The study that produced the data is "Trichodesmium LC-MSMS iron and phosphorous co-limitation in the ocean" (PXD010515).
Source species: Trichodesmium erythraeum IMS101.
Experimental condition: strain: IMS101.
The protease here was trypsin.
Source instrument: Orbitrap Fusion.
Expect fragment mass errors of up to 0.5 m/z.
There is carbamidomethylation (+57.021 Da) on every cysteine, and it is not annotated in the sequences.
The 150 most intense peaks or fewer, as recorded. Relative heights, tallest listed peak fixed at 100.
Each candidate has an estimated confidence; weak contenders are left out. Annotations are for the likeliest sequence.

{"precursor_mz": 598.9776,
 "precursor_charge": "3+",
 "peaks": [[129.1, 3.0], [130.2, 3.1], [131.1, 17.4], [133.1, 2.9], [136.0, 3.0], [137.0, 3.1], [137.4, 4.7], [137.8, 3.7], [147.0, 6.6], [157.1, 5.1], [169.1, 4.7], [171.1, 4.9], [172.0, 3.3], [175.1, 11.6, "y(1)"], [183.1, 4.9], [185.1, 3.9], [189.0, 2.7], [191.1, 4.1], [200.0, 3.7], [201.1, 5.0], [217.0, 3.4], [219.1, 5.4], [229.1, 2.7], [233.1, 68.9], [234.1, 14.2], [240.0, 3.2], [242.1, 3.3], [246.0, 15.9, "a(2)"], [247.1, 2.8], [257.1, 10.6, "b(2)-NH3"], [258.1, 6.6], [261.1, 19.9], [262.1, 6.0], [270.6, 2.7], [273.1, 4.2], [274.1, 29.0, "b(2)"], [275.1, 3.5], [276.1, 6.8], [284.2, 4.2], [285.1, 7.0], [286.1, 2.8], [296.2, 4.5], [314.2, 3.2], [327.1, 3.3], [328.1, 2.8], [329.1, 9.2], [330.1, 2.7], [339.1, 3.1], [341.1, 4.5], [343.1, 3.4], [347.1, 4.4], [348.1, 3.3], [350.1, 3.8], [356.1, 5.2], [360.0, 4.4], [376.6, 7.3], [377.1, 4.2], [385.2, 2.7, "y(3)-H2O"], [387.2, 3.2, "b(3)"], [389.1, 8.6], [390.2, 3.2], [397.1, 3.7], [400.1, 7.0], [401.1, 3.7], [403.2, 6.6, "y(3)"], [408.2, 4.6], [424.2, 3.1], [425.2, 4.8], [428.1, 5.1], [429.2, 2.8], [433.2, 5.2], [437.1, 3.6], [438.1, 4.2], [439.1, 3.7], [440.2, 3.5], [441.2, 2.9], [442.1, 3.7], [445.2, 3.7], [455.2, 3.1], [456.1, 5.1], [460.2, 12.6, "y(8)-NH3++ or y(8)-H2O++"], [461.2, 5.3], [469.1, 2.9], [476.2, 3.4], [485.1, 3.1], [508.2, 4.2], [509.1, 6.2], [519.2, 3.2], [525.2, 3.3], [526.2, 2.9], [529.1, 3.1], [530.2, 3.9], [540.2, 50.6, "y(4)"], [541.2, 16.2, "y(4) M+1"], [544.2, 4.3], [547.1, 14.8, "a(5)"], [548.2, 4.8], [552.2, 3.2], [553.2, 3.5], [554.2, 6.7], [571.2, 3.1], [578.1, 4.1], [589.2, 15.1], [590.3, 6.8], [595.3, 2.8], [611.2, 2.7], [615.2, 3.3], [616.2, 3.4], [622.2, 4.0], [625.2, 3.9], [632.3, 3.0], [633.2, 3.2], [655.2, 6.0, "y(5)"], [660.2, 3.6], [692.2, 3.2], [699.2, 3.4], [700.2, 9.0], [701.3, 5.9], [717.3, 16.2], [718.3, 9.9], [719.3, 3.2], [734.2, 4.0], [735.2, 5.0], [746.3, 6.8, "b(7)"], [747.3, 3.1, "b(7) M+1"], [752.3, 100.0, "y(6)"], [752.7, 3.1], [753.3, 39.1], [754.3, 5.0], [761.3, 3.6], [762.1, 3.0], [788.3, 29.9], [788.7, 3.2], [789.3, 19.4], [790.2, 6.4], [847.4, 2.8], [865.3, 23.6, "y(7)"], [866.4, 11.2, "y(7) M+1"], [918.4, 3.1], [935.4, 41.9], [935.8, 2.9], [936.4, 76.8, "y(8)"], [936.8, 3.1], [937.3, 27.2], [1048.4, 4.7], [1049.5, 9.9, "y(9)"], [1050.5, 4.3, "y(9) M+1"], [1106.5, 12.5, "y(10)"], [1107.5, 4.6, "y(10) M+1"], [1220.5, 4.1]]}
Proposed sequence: LCLSTNGLALPDHIDR
Assignment confidence: confident
Elemental formula: C76H127N23O25S | Mass error: +0.9 ppm | Taxon: Trichodesmium erythraeum | Observed mass: 1793.911 Da | Order not fixed by the main ion series: L1-C2, S4-N6, I14-D15